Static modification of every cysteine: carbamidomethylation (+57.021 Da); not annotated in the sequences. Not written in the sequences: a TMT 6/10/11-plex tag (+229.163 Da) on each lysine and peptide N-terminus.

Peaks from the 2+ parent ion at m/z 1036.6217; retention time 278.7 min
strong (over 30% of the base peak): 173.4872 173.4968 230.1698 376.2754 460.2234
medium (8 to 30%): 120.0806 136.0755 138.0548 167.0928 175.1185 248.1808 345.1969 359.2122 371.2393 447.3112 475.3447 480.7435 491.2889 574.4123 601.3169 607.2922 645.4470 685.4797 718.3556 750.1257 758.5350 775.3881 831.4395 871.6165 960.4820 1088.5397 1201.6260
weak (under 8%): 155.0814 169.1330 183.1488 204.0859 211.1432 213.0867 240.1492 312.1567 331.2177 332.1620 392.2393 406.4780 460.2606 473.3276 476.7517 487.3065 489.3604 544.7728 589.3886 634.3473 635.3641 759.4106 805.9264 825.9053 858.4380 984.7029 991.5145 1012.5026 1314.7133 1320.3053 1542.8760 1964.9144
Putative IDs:
1. ETSGNLEQLLLAVVK [secure, 99%]
PTMs: only the fixed ones | Error: -0.3 ppm | Measured neutral mass: 2071.229 Da | Residues whose order the peaks leave open: S3-N5
What each peak is:
ion	m/z
intact tag	230.1698
a1	331.2177
b1	359.2122
y1	376.2754
b2	460.2606
y2	475.3447
y3	574.4123
y4	645.4470
b5	718.3556
y5	758.5350
b6	831.4395
y6	871.6165
b7	960.4820
y7	984.7029
b8	1088.5397
b9	1201.6260
b10	1314.7133

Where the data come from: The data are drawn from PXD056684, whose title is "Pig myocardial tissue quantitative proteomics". The specimen is from Sus scrofa domesticus. Sample conditions: strain: Large White; material: myocardial tissue. The enzyme used for digestion was trypsin. How were the spectra acquired? On Orbitrap Fusion, using HCD.